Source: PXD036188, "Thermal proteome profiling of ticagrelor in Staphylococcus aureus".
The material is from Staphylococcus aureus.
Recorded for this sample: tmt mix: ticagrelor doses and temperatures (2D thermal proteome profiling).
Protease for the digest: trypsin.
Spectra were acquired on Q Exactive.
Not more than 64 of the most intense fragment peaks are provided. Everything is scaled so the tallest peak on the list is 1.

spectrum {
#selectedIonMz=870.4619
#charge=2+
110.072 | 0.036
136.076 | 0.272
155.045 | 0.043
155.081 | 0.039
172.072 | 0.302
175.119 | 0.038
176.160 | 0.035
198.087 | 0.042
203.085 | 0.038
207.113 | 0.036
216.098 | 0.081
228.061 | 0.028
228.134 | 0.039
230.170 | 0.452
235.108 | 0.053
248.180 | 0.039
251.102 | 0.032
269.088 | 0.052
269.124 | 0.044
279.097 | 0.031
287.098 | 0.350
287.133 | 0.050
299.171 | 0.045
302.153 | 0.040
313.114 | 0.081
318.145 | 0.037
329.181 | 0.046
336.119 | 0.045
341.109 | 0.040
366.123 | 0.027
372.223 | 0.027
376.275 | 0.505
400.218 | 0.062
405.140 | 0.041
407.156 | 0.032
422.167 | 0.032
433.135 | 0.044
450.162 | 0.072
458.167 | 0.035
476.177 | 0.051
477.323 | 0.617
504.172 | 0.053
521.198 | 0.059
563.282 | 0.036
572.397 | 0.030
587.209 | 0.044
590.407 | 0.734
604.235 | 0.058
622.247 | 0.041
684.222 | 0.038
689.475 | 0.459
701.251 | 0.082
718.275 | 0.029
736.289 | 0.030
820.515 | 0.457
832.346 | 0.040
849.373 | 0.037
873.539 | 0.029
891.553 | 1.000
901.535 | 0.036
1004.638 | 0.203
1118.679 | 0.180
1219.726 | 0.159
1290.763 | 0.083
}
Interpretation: NGDYATNIAMVLTK[+229.1629] - 99%
Molecular formula: C73[13C]4H127N18[15N]O24S; Theoretical neutral mass: 1738.9127 Da; Backbone bonds with an ion: 12 of 13; Protein: Arginine--tRNA ligase (argS, Q932F6); Species: Staphylococcus aureus; Neutral mass: 1738.909 Da
Matched peaks:
136.076,imm(Y)
155.045,b(2)-NH3
172.072,b(2)
198.087,int. TN-H2O
203.085,int. AM
207.113,int. YA-CO
216.098,int. TN
228.134,int. NI
230.170,cleaved tag
235.108,int. YA
251.102,int. DY-CO
269.088,b(3)-H2O
269.124,int. ATN-H2O
279.097,int. DY
287.098,b(3)
287.133,int. ATN
299.171,int. NIA
302.153,int. AMV
329.181,int. TNI
336.119,int. GDY
376.275,y(1)
400.218,int. ATNI
407.156,int. GDYA
422.167,a(4)
433.135,b(4)-NH3
450.162,b(4)
477.323,y(2)
504.172,b(5)-NH3
521.198,b(5)
572.397,y(3)-H2O
590.407,y(3)
604.235,b(6)-H2O
622.247,b(6)
689.475,y(4)
718.275,b(7)-H2O
736.289,b(7)
820.515,y(5)
832.346,b(8)-NH3
849.373,b(8)
873.539,y(6)-H2O
891.553,y(6)
1004.638,y(7)
1118.679,y(8)
1219.726,y(9)
1290.763,y(10)